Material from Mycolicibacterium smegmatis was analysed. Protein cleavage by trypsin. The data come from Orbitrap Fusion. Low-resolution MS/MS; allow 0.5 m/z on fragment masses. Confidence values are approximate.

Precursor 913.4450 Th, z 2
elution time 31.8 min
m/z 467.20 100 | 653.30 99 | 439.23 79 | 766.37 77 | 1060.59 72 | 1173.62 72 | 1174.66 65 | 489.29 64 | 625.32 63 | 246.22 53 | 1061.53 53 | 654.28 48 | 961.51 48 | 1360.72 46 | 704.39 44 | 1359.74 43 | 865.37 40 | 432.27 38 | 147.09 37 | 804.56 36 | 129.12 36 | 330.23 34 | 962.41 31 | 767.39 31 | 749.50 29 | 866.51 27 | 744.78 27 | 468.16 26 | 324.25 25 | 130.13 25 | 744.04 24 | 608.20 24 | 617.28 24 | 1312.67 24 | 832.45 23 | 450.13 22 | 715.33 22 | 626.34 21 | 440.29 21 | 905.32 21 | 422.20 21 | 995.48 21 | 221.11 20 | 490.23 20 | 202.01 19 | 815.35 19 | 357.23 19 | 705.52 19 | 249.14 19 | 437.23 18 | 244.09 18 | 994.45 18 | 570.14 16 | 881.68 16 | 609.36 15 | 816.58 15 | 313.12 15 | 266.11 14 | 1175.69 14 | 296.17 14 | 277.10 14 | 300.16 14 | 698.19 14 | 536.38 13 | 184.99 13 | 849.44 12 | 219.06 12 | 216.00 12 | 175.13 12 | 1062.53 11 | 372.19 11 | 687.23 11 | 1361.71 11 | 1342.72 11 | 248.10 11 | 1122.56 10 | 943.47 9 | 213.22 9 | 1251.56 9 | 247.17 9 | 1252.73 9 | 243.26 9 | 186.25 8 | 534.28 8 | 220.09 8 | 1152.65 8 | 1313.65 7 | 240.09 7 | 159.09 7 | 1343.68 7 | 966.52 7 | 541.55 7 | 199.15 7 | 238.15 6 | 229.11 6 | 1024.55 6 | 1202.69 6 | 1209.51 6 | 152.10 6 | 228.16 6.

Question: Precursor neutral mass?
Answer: Evaluating 2 × (m/z − 1.00728) gives 1824.875 Da.

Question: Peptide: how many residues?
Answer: Number of residues: 16.

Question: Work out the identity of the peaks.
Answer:
y1+: 147.09
y2+: 246.22
y4+: 432.27
y5+: 489.29
y6+: 617.28
y7+: 704.39
y8+: 832.45
y9+: 961.51
y10+: 1060.59
y11+: 1173.62
y12+: 1359.74
b2+: 202.01
b3+: 330.23
b4+: 467.20
b5+: 653.30
b6+: 766.37
b7+: 865.37
b8+: 994.45
b9+: 1122.56
b10+: 1209.51
y1-H2O+: 129.12
y2-H2O+: 228.16
y2-NH3+: 229.11
y3-H2O+: 357.23
y9-H2O+: 943.47
y12-NH3+: 1342.72
b2-NH3+: 184.99
b3-NH3+: 313.12
b4-NH3+: 450.13
a4+: 439.23
a5+: 625.32
a8+: 966.52
W immonium: 159.09
b4+ 13C: 468.16
y5+ 13C: 490.23
b5+ 13C: 654.28
y7+ 13C: 705.52
b6+ 13C: 767.39
b7+ 13C: 866.51
y9+ 13C: 962.41
y10+ 13C: 1061.53
y11+ 13C: 1174.66
y12-NH3+ 13C: 1343.68

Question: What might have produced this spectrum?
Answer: SNQHWIVEQSQGGEVK (confidence 0.99)

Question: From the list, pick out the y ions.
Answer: y1, y2, y4, y5, y6, y7, y8, y9, y10, y11 and y12.